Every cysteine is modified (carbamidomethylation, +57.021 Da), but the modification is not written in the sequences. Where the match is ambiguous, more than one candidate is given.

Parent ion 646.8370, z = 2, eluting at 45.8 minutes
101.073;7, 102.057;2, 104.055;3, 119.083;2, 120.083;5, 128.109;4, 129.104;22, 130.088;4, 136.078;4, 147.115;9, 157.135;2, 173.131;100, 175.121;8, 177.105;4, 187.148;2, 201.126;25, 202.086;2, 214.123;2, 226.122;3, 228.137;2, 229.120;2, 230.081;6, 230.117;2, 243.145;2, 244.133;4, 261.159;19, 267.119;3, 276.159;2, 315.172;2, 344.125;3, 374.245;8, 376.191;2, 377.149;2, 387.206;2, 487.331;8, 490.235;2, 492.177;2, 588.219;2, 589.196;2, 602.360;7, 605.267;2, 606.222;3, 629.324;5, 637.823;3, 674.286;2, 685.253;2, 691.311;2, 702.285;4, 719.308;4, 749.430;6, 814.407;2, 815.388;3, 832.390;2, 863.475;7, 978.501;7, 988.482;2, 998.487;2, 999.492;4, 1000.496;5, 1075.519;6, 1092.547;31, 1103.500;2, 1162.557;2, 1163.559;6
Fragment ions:
  173.131 a2
  1092.547 y9
  201.126 b2
  129.104 y1-H2O
  261.159 y2
  147.115 y1
  374.245 y3
  487.331 y4
  602.360 y5
  863.475 y7
  978.501 y8
  749.430 y6
  230.081 internal ND
  1075.519 y9-NH3
  120.083 immonium F
  130.088 y1-NH3
  244.133 y2-NH3
  344.125 internal NDN
  315.172 b3
  229.120 internal DL
  228.137 internal IN
  490.235 internal NFDL
  214.123 internal VN
  674.286 b6-NH3
  492.177 internal DNFD
  202.086 internal ND-CO
  376.191 internal FDL
  377.149 internal DNF
  691.311 b6
Top hit: TVNDNFDLINK (secure, 99%)
Formula: C56H89N15O20 | Intensity explained: 74% | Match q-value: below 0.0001 | Protein match: Uncharacterized protein (CKN69_13280, A0A7Z8G325) | Location: 16-26 | Organism: Carnobacterium divergens | Neutral mass: 1291.659 Da

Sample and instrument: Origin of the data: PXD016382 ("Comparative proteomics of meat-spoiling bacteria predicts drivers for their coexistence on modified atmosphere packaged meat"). Sample details: material: bacterial cells; medium: meat simulation medium; time: exponential growth phase. Proteins were subjected to digestion with trypsin. MS2 spectra: HCD, acquired on Q Exactive HF-X.